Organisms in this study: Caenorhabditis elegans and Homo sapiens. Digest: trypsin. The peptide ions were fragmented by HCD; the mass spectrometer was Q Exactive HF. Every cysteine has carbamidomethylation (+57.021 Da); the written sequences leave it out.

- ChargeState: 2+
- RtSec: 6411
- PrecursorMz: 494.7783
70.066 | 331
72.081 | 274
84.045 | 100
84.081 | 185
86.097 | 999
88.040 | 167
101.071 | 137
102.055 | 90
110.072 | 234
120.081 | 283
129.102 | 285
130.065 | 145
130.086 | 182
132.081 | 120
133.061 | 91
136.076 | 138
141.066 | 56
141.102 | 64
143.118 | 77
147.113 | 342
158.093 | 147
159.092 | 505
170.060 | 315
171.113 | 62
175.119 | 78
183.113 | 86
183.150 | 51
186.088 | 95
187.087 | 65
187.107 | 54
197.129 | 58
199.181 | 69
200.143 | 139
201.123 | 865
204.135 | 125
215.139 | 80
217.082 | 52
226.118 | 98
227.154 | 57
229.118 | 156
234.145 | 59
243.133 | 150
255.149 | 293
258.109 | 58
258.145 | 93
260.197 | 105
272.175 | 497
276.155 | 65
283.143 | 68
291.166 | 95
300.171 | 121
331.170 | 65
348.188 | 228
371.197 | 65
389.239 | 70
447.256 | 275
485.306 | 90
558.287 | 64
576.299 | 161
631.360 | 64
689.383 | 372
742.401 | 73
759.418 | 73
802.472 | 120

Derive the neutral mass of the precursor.
Mass (neutral) 987.542 Da, computed as (m/z − 1.00728) × 2.

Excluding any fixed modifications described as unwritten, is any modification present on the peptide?
Nope.

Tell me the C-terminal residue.
Residue: lysine (K).

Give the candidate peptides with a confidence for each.
WLLEVGSGK
Estimated probability: 99%

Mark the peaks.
{"imm(V)": 72.081, "imm(E-H2O)": 84.045, "imm(K-NH3)": 84.081, "imm(L/I)": 86.097, "imm(E)": 102.055, "y1-H2O": 129.102, "y1-NH3": 130.086, "y1": 147.113, "imm(W)": 159.092, "y2-NH3": 187.107, "internal EV-CO": 201.123, "y2": 204.135, "internal LE-CO": 215.139, "internal EV": 229.118, "internal LE": 243.133, "a2": 272.175, "y3": 291.166, "b2": 300.171, "y4": 348.188, "y5": 447.256, "y6-H2O": 558.287, "y6": 576.299, "y7": 689.383, "y8": 802.472}

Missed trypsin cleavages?
No.

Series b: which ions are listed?
b2.

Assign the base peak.
It is imm(L/I) at m/z 86.097: the immonium ion of leucine or isoleucine.